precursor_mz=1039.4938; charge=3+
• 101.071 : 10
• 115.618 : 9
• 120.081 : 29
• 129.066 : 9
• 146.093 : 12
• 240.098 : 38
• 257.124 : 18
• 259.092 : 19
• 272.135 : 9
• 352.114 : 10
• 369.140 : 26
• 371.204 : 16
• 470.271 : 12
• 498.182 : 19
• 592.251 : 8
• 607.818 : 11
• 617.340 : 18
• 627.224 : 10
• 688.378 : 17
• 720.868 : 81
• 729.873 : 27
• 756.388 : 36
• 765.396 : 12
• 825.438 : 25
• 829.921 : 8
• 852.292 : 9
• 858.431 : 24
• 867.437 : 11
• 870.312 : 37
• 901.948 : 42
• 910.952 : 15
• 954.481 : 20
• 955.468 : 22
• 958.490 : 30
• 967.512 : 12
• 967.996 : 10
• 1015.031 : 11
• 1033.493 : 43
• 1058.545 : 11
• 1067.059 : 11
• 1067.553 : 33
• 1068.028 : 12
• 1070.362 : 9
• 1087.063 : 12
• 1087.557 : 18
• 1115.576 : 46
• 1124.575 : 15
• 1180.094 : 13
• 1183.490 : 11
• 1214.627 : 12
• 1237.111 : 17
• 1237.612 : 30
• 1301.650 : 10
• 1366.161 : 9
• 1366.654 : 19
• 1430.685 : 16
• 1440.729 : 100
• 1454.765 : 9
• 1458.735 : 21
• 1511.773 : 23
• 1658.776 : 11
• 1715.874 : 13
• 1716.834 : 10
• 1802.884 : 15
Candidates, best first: unknown

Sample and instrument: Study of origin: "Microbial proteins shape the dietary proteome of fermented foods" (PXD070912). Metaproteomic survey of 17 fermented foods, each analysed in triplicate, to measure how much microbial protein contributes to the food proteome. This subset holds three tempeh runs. The sample: material: tempeh; extract: SDS lysate, S-Trap tryptic peptides. The digesting enzyme was trypsin. Which instrument and fragmentation? Orbitrap Exploris 480 and HCD.